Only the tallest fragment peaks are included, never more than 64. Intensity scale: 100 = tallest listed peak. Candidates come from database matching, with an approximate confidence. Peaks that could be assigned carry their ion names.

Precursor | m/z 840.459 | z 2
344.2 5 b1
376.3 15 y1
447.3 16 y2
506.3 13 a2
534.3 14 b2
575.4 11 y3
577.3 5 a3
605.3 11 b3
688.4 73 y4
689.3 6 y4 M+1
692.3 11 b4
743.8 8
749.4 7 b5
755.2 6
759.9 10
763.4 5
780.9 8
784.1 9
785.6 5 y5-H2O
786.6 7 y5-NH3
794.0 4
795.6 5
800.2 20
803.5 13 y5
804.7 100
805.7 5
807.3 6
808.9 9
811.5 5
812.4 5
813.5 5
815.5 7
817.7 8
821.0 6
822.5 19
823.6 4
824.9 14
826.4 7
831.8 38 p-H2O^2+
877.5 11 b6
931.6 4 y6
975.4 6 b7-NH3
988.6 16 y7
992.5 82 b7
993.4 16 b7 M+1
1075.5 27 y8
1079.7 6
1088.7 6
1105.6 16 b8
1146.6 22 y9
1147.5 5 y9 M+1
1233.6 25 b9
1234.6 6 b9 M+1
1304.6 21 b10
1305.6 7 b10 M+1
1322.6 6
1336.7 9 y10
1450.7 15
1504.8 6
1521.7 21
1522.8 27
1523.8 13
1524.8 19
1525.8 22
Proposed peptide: (tmt)-NW(kyn)ASGQDLQAK(tmt) (probable, 90%)
Mods: a TMT 6/10/11-plex tag on the N-terminus, oxidation to kynurenine on W2 and a TMT 6/10/11-plex tag on K11
Chemical formula: C67[13C]8H120N18[15N]2O23
Bond coverage: 10 of 10
Species: Mus musculus
Observed mass: 1678.903 Da
Order not shown by the fragments: none

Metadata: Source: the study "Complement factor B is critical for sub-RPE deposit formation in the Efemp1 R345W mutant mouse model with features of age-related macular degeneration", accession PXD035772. The specimen is from Mus musculus. The protein sample was treated with trypsin for digestion. Which instrument and fragmentation? Orbitrap Fusion Lumos and CID. Expect fragment mass errors of up to 0.5 m/z.